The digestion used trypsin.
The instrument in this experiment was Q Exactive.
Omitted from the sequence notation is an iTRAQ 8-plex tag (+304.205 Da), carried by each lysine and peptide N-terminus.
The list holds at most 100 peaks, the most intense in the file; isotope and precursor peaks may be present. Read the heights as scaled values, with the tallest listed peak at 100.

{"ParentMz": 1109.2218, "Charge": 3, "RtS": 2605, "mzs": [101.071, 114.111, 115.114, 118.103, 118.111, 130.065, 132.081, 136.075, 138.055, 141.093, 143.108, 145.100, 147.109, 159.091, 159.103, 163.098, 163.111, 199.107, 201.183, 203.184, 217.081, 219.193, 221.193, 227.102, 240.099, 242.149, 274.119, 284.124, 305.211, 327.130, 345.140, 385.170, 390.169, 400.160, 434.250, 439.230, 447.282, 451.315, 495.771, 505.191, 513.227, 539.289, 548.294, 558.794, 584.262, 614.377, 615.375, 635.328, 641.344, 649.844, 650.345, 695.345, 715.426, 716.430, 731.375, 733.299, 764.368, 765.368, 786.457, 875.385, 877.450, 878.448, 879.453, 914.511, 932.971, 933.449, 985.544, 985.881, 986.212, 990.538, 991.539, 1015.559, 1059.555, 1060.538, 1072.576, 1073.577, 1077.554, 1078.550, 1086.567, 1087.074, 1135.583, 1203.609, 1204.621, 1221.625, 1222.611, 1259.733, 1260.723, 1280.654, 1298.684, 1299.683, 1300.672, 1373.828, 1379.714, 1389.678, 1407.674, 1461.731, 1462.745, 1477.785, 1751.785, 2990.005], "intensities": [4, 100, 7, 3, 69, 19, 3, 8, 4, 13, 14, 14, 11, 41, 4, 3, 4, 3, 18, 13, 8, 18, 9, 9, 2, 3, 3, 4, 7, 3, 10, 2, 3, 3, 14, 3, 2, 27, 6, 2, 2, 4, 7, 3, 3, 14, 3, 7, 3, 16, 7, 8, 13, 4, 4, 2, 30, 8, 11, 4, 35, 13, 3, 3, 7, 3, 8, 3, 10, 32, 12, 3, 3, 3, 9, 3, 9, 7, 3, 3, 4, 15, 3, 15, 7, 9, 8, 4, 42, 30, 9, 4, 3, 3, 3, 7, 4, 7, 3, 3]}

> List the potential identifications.
1. ENSEILSGSWSEQLYPEGTQATYK (99%)

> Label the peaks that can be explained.
101.071 (imm. Q); 114.111 (reporter ion); 115.114 (reporter ion); 118.103 (reporter ion); 118.111 (reporter ion); 136.075 (imm. Y); 159.091 (imm. W); 199.107 (internal-PE-CO); 217.081 (internal-SE); 227.102 (internal-PE); 242.149 (internal-QL); 284.124 (internal-PEG); 305.211 (whole tag); 327.130 (internal-SEQ-H2O); 345.140 (internal-SEQ); 385.170 (internal-PEGT); 434.250 (b1); 451.315 (y1); 513.227 (internal-PEGTQ); 548.294 (b2); 584.262 (internal-PEGTQA); 614.377 (y2); 615.375 (y2 M+1); 635.328 (b3); 641.344 (y9-NH3²⁺); 649.844 (y9²⁺); 650.345 (y9²⁺ M+1); 715.426 (y3); 716.430 (y3 M+1); 731.375 (y10²⁺); 764.368 (b4); 765.368 (b4 M+1); 786.457 (y4); 877.450 (b5); 878.448 (b5 M+1); 879.453 (b5 M+2); 914.511 (y5); 990.538 (b6); 991.539 (b6 M+1); 1015.559 (y6); 1059.555 (b7-H2O); 1060.538 (b7-NH3); 1072.576 (y7); 1073.577 (y7 M+1); 1077.554 (b7); 1078.550 (b7 M+1); 1203.609 (b9-H2O); 1204.621 (b9-H2O M+1); 1221.625 (b9); 1280.654 (y9-H2O); 1298.684 (y9); 1299.683 (y9 M+1); 1389.678 (y22²⁺); 1407.674 (b10); 1461.731 (y10); 1462.745 (y10 M+1)

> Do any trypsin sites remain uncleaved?
There are none.

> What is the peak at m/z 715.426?
The ion y3 gives the peak at m/z 715.426; it corresponds to the last 3 residues (TYK), charge 1+.